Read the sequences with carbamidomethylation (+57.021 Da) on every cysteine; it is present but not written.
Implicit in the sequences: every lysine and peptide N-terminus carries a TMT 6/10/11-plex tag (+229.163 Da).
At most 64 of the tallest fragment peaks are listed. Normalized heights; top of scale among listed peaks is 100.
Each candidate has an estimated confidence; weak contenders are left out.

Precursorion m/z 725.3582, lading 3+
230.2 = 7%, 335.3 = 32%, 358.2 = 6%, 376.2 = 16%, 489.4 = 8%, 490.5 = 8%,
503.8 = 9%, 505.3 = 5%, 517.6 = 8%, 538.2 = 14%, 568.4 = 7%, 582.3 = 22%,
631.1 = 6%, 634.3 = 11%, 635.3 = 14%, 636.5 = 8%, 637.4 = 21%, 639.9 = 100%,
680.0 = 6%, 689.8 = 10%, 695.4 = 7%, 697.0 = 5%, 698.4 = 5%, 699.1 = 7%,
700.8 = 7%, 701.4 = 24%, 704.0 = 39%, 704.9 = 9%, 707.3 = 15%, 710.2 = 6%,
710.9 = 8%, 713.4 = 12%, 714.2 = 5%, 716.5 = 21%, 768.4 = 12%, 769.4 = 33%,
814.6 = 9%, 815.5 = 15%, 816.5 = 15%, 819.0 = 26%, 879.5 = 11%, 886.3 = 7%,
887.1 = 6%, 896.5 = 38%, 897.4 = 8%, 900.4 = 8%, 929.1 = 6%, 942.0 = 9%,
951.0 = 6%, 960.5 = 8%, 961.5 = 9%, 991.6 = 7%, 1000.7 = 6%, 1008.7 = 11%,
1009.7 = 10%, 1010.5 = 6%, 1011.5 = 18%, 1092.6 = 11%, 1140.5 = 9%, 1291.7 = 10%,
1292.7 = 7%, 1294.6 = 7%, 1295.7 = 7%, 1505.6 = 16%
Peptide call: ARPDSMFEDQMVYTVR
P(correct): 99%
Other contenders: none in contention
Elemental formula: C91[13C]4H149N24[15N]O29S2 | Calculated mass: 2173.0499 Da | Precursor error: +1.3 ppm | Share of listed intensity explained: 56% | Protein: Amidophosphoribosyltransferase (PPAT, Q06203) | Protein's organism: Homo sapiens | Observed mass: 2173.053 Da | Stretches of unproven order: A1-D4, S5-F7
Peaks accounted for: 538.2 = y4 | 637.4 = y5 | 768.4 = y6 | 896.5 = y7 | 1011.5 = y8 | 1140.5 = y9 | 1505.6 = y12 | 335.3 = b4++ | 517.6 = b7++ | 582.3 = b8++ | 639.9 = b9++ | 704.0 = b10++ | 769.4 = b11++ | 819.0 = b12++ | 900.4 = b13++ | 951.0 = b14++ | 1000.7 = b15++ | 358.2 = y3-NH3 | 879.5 = y7-NH3 | 635.3 = y10-H2O++ | 700.8 = y11-H2O++ | 942.0 = b14-H2O++ | 991.6 = b15-H2O++ | 897.4 = y7 iso1

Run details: Taxon: Homo sapiens. Sample details: run type: fraction series; strain: Jurkat; material: cells; health: T-cell acute lymphoblastic leukemia cell line; time: 4 hours; tmt channels: vehicle (DMSO) x3, ALV1 1 µM, ALV2 1 µM; fraction: 6. Protease: trypsin. Which instrument and fragmentation? Orbitrap Fusion Lumos and CID. Fragments were measured at unit resolution, so match them within 0.5 m/z.